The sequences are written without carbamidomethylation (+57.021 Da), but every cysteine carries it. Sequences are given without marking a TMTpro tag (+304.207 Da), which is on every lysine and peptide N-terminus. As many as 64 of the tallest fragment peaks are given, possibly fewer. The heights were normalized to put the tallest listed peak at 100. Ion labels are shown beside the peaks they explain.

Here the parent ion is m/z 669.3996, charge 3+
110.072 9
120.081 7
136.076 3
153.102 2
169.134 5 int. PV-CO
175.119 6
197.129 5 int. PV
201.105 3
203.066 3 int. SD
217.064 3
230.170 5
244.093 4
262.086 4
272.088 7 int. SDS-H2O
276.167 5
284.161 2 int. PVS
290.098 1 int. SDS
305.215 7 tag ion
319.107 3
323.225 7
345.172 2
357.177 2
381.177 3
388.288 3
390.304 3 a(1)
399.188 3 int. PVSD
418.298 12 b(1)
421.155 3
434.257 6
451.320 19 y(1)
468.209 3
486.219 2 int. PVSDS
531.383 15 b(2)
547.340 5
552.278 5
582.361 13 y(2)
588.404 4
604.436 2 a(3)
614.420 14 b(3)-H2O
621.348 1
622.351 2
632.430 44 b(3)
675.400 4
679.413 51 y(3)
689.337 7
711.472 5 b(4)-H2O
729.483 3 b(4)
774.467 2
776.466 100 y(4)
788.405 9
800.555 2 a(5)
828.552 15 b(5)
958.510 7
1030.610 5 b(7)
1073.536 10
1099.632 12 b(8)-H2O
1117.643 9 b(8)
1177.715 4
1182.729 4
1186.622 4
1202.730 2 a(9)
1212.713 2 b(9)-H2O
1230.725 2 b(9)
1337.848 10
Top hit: LLTPVSDSLPPMK (confidence 99%)
Modifications: only the fixed ones; Calculated mass: 2005.1779 Da; Mass error: -0.5 ppm; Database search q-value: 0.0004; Protein match: Nascent polypeptide-associated complex subunit alpha isoform X1 (NACA, A0A9F2KTL9); Species: Python bivittatus; Stretches of unproven order: S6-D7

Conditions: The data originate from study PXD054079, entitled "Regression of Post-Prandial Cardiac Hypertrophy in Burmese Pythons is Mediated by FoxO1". This one is from Python bivittatus. Conditions of this sample: material: heart ventricle tissue; mixed: pooled feeding timepoints (TMT multiplex). Proteins were cut into peptides with trypsin. The measurements were made on Q Exactive HF-X. Processing: isotope clusters collapsed and converted to charge 1; other peaks left as measured.